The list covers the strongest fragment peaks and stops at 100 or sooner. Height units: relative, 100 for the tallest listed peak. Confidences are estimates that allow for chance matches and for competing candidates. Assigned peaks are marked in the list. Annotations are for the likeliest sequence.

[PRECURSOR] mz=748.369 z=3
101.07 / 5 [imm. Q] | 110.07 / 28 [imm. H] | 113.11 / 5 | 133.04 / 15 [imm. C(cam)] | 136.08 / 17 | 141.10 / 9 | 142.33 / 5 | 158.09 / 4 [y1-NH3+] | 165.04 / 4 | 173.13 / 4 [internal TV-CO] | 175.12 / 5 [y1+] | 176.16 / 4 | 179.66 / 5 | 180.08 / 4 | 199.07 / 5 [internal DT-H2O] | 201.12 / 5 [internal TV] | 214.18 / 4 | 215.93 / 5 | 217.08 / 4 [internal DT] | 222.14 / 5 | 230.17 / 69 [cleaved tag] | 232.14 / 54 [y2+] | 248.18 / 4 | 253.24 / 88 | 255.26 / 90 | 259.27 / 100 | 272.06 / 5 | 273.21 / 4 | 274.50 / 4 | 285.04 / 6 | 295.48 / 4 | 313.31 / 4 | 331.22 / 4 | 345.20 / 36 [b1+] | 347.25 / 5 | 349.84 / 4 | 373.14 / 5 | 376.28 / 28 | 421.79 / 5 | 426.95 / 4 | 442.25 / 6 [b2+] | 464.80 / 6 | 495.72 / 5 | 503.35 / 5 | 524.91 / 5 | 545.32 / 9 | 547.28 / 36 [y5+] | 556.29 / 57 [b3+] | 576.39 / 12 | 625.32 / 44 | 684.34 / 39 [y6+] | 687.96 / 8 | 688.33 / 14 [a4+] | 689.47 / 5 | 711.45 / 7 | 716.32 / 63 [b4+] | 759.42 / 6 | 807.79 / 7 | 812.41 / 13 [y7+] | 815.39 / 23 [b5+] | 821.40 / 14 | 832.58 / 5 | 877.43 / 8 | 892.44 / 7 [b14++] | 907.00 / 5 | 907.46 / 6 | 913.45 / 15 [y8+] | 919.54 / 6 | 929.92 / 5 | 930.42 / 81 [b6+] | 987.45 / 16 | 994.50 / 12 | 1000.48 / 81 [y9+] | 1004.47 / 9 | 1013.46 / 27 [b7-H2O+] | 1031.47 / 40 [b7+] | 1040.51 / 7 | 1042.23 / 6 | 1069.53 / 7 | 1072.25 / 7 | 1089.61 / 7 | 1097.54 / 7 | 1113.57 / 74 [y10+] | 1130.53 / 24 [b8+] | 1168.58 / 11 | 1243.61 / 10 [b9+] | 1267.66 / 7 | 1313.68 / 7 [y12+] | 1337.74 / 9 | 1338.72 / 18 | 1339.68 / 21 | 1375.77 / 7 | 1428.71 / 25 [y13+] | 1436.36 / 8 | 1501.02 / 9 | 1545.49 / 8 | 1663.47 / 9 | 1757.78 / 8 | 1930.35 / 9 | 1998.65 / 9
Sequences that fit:
1) (tmt)-DPNC(cam)VDTVLSTQHSIDGR: high, 99%
Modified residues: a TMT 6/10/11-plex tag on the N-terminus and carbamidomethylation on C4
Molecular formula: C89[13C]4H152N27[15N]O34S
Monoisotopic mass: 2242.0851 Da
Cleavages seen: 16 of 17
Organism: Mytilus galloprovincialis

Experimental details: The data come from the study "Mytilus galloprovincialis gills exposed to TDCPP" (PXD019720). Sample source (organism): Mytilus galloprovincialis. Experimental condition: run type: fraction series; material: gills; mixed conditions: control, solvent control (acetone) and TDCPP 10 µg/L at 7 and 28 days; extract: high pH reversed-phase peptide fraction; fraction: fraction 4. Digestion enzyme: trypsin. Instrument = LTQ Orbitrap Elite.